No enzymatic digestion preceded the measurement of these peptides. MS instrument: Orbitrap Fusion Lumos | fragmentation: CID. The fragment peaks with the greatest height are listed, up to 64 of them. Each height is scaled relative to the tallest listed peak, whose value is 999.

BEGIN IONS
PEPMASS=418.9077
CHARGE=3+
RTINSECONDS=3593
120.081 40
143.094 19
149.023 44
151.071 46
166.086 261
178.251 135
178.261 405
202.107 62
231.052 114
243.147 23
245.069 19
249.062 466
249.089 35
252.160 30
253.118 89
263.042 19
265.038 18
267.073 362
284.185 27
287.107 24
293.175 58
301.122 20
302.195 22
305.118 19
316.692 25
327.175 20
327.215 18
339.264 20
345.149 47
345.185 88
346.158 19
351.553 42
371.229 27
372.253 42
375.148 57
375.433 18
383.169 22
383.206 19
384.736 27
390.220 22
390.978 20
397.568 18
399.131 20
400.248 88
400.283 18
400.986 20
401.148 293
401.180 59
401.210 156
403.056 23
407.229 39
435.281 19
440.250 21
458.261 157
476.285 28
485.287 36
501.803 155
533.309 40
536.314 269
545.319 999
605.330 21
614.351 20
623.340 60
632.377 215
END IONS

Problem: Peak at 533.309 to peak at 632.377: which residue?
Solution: Observed 99.068, residue mass 99.068, matched to valine (V).

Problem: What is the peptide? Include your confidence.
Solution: KSFLGVKELSF
ID confidence: 99%

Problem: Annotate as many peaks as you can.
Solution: F immonium 120.081, y1 166.086, y2 253.118, b6^2 316.692, KEL internal 371.229, y7^2 390.220, KELS internal 458.261, b4 476.285, b9^2 501.803, b5 533.309, b10-H2O^2 536.314, b10^2 545.319, y5-H2O 605.330, y5 623.340, b6 632.377

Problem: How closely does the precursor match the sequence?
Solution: -0.6 ppm, based on a calculated m/z of 418.9079.

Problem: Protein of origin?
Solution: Paired amphipathic helix protein Sin3b (SIN3B, O75182), residues 363 to 373.